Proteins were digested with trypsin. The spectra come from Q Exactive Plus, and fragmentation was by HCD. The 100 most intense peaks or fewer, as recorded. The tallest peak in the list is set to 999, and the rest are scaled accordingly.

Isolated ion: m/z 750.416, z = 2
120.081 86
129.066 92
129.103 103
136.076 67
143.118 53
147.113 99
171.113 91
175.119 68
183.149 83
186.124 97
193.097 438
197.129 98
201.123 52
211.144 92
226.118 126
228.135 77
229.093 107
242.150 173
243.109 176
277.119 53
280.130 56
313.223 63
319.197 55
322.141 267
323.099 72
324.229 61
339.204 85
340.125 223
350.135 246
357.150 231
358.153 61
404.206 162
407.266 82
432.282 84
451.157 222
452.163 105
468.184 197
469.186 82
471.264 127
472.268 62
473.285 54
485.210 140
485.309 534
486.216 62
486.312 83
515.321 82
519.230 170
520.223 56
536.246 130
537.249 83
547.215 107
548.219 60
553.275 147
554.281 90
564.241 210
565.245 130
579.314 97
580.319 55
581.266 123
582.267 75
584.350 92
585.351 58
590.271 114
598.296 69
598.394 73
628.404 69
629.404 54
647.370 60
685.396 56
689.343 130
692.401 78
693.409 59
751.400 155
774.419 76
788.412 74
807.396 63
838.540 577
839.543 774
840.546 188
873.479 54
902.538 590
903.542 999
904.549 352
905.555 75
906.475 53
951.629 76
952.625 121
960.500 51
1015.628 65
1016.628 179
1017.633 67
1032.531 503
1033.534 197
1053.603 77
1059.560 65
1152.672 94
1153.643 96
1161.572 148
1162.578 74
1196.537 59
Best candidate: GANNQIPIIM[+15.9949]LTAK
Certainty: near certain, 99%
Modifications: oxidation on M10
Calculated mass: 1498.8177 Da
Intensity explained: 26%
Backbone bonds with an ion: 10 of 13
Measured neutral mass: 1498.817 Da
Order not fixed by the main ion series: G1-A2, P7-I8, T12-A13
Interpreted peaks: 129.07 is b2 | 129.10 is y1-H2O | 147.11 is y1 | 201.12 is y2-NH3 | 243.11 is b3 | 319.20 is y3 | 340.13 is b4-NH3 | 357.15 is b4 | 358.15 is b4+i | 432.28 is y4 | 468.18 is b5-NH3 | 469.19 is b5-NH3+i | 485.21 is b5 | 486.22 is b5+i | 515.32 is y5-CH4SO | 579.31 is y5 | 580.32 is y5+i | 581.27 is b6-NH3 | 582.27 is b6-NH3+i | 598.30 is b6 | 628.40 is y6-CH4SO | 629.40 is y6-CH4SO+i | 692.40 is y6 | 693.41 is y6+i | 838.54 is y8-CH4SO | 902.54 is y8 | 951.63 is y9-CH4SO | 1015.63 is y9
Further peaks fit a co-eluting peptide: LGAVEPFVVAPC[+57.0215]SR (2+), giving 171.11 is b2 | 175.12 is y1 | 242.15 is b3 | 590.27 is y5 | 689.34 is y6 | 788.41 is y7 | 1032.53 is y9 | 1161.57 is y10